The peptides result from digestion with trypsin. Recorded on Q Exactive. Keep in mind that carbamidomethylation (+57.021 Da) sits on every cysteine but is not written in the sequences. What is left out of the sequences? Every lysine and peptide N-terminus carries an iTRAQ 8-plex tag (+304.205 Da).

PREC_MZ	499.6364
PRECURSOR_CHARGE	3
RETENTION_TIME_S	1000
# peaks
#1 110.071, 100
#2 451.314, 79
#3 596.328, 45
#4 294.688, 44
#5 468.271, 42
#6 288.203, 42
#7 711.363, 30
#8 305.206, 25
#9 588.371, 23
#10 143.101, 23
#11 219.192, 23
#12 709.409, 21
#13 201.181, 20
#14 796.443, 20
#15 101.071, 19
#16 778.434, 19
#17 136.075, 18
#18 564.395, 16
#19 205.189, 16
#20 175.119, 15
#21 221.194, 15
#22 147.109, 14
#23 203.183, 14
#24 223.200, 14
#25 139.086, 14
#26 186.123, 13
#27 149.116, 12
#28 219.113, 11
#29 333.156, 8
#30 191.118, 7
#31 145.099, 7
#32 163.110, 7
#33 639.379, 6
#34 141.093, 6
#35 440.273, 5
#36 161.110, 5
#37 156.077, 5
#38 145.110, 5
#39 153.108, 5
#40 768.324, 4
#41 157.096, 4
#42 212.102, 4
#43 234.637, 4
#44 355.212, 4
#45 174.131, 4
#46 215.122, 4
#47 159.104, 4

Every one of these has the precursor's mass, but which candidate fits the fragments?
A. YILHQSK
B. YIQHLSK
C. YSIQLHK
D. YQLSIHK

Best fit: D

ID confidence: 99%
What each peak is:
Imm-Q 101.071
Imm-H 110.071
Imm-Y 136.075
y2++ 294.688
a1 440.273
y1 451.314
b1 468.271
y2 588.371
b2 596.328
b3 709.409
b4-H2O 778.434
b4 796.443